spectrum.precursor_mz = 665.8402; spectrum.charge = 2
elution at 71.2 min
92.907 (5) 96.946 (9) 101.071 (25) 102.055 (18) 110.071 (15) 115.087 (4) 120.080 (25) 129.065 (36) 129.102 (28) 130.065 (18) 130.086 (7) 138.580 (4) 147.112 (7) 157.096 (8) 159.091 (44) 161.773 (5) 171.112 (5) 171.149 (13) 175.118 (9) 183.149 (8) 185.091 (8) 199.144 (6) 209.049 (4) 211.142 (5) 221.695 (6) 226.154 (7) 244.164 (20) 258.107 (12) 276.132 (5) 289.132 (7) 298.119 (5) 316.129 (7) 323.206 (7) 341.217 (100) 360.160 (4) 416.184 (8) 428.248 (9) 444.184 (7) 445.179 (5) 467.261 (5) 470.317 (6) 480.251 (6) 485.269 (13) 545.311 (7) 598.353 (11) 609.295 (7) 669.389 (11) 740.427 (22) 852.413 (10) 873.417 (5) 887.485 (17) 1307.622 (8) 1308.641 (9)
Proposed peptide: GAEWFAAIGSPPK, 99%
Calculated monoisotopic mass: 1329.6717 Da
Precursor error: -4.4 ppm
Explained intensity: 67%
Backbone bonds with an ion: 11 of 12
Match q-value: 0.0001
Taxon: Nitrospira moscoviensis
Stretches of unproven order: G1-A2
Annotation:
147.112	y1 +K
244.164	y2 +P
341.217	y3 +P
428.248	y4 +S
485.269	y5 +G
598.353	y6 +I
669.389	y7 +A
740.427	y8 +A
129.065	b2 +GA
258.107	b3 +E
444.184	b4 +W
129.102	y1-H2O
130.086	y1-NH3
226.154	y2-H2O
323.206	y3-H2O
467.261	y5-H2O
101.071	a2
157.096	int. SP-CO
171.112	int. IG
185.091	int. SP
298.119	int. EW-H2O
316.129	int. EW
102.055	imm. E
120.080	imm. F
159.091	imm. W

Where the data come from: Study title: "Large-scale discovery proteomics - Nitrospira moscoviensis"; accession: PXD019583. The biological material was derived from Nitrospira moscoviensis. Conditions of this sample: run type: fraction series; strain: M-1; genome: NZ_CP011801.1; material: cells; medium: NOB mineral salts medium with nitrite; setting: membrane bioreactor, steady state; extract: soluble protein fraction, high pH reversed-phase fractionated; fraction: high pH fraction 7. The digest was prepared with trypsin. Measured on Q Exactive.